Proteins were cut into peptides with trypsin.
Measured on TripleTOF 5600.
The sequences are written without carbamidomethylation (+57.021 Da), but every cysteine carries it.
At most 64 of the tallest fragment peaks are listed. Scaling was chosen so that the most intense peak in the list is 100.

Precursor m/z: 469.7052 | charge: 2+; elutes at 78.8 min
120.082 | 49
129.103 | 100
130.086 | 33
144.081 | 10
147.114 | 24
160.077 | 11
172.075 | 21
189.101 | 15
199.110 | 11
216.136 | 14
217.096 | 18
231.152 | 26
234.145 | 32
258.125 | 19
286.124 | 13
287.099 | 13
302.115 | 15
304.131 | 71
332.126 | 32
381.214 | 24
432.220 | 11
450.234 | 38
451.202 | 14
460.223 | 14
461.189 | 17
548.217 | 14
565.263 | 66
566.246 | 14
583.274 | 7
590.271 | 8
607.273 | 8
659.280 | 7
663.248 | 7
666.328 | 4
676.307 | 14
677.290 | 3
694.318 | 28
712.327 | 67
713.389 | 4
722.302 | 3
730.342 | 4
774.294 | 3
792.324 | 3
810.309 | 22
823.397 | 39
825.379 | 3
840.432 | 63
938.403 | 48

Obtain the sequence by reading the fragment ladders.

Taking the precursor at m/z 469.7052 with its charge of 2+, we get a neutral mass of 937.396 Da.

The y series is read from the C-terminus and starts from water plus a proton (19.018):
y1 147.114: +128.096 = K
y2 234.145: +87.031 = S
y3 381.214: +147.069 = F
y4 548.217: +167.003 = S(+79.97)
y5 663.248: +115.031 = D
y6 810.309: +147.061 = F
How far from the last y ion to MH+? 128.09 = K

The matched peptide is KFDS[Phospho]FSK, calculated mass 937.395 Da.

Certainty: very strong, 98%
Annotation:
| m/z | ion |
|---|---|
| 120.082 | imm F |
| 129.103 | y1-H2O |
| 130.086 | y1-NH3 |
| 147.114 | y1 |
| 216.136 | y2-H2O |
| 234.145 | y2 |
| 332.126 | y5 2+ |
| 381.214 | y3 |
| 450.234 | y4-H3PO4 |
| 460.223 | b4-H3PO4 |
| 461.189 | precursor-NH3 2+ |
| 548.217 | y4 |
| 565.263 | y5-H3PO4 |
| 663.248 | y5 |
| 694.318 | b6-H3PO4 |
| 712.327 | y6-H3PO4 |
| 774.294 | b6-H2O |
| 810.309 | y6 |
| 938.403 | precursor |